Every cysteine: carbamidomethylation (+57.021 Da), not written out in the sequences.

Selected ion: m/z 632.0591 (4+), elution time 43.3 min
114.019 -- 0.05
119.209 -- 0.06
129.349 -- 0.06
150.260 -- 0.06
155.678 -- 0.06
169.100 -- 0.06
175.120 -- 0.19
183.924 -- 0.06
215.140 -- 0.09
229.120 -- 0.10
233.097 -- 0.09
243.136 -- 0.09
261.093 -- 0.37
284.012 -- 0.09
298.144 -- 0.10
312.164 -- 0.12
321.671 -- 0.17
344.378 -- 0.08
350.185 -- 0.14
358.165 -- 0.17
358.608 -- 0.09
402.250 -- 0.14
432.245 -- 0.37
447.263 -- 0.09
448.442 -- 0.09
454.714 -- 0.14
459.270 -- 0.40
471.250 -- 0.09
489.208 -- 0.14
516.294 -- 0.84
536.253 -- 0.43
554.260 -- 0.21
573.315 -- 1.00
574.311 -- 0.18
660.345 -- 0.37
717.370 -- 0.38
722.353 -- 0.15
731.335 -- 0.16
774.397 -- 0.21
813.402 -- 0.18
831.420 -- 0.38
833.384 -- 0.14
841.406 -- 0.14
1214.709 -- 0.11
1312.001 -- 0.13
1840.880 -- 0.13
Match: MELDLELPPGTGGSPAEGGGSGGGGGLR
Probability correct: 90%
Formula: C104H169N31O40S | Precursor mass error: +8.3 ppm | Organism: Homo sapiens
Peak assignments:
| m/z | ion |
|---|---|
| 169.100 | int. PA |
| 175.120 | y1 |
| 215.140 | int. EL-CO |
| 229.120 | int. LD |
| 233.097 | a2 |
| 243.136 | int. EL |
| 261.093 | b2 |
| 298.144 | int. PAE |
| 321.671 | y8-H2O^2 |
| 350.185 | y9-H2O^2 |
| 358.165 | int. ELD |
| 402.250 | y4 |
| 459.270 | y5 |
| 471.250 | int. ELDL |
| 489.208 | b4 |
| 516.294 | y6 |
| 573.315 | y7 |
| 660.345 | y8 |
| 717.370 | y9 |
| 731.335 | b6 |
| 774.397 | y10 |
| 813.402 | y11-H2O |
| 831.420 | y11 |
| 841.406 | y21^2 |

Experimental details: The sample was taken from Homo sapiens. Digested with trypsin. Fragmentation method: HCD.